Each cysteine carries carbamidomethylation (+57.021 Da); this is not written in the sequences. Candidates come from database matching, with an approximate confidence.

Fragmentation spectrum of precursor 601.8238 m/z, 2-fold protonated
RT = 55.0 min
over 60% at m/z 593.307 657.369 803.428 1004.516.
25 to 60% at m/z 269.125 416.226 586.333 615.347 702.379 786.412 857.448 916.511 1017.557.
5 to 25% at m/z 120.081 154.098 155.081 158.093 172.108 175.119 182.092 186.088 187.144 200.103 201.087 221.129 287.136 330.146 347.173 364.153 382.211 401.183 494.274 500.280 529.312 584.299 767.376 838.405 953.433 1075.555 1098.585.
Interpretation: NATLTSPELTR
Estimated probability: 0.99
PTMs: none
Chemical formula: C50H87N15O19
Share of listed intensity explained: 43%
Precursor neutral mass: 1201.633 Da
Order not fixed by the main ion series: N1-A2, P7-T10
Annotated peaks:
ion	m/z
y1	175.119
y5	615.347
y6	702.379
y7	803.428
y8	916.511
y9	1017.557
b2	186.088
b3	287.136
y4-H2O	500.280
b3-H2O	269.125
b4-H2O	382.211
a2	158.093
prec-NH3^2+	593.307
Probably co-isolated: QAFAEAGIGPSR (2+, m/z 602.31): b2 200.103, b3 347.173, y4 416.226, y5 529.312, y6 586.333, y7 657.369, y8 786.412, y9 857.448, y10 1004.516, y11 1075.555

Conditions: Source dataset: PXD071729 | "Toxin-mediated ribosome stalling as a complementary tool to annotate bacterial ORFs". organism=Mycobacterium tuberculosis H37Rv. Proteins were cut into peptides with trypsin. Measured on Orbitrap Eclipse.